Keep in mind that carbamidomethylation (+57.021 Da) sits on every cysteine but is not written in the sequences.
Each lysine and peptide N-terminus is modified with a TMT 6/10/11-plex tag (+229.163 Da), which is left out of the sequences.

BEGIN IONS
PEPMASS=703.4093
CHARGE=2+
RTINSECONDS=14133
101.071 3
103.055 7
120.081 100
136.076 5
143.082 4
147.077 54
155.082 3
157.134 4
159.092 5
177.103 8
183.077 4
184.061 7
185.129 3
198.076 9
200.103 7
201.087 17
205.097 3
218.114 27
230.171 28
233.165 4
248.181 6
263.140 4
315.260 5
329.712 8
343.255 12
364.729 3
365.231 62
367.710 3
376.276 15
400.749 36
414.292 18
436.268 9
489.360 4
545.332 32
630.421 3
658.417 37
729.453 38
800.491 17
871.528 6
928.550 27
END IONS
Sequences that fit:
#1 LAMIAAAGFLAQ - confident
PTMs: only the fixed ones
Chemical formula: C62[13C]4H109N14[15N]O16S
Precursor error: +2.7 ppm
Matched intensity: 70%
Bond coverage: 10 of 11
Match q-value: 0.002
Taxon: Emiliania huxleyi
Peak annotations: y1 (147.077); y2 (218.114); b1 (343.255); b2 (414.292); b3 (545.332); b4 (658.417); b5 (729.453); b6 (800.491); b7 (871.528); b8 (928.550); y2-H2O (200.103); y2-NH3 (201.087); a1 (315.260); a4 (630.421); internal AA (143.082); internal IA-CO (157.134); internal GF-CO (177.103); internal IA (185.129); internal GF (205.097); immonium Q (101.071); immonium F (120.081); cleaved tag (230.171)

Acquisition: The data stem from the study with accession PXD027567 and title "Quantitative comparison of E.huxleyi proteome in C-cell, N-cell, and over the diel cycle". The biological source of the sample is Emiliania huxleyi. Quantitative TMT proteomics of whole-cell Emiliania huxleyi proteome over a 24 hour light/dark cycle, and comparing calcifying C-cells with non-calcifying N-cells. The design samples time points across the diel cycle. Digested with trypsin. Instrument: Q Exactive HF (fragmentation by HCD).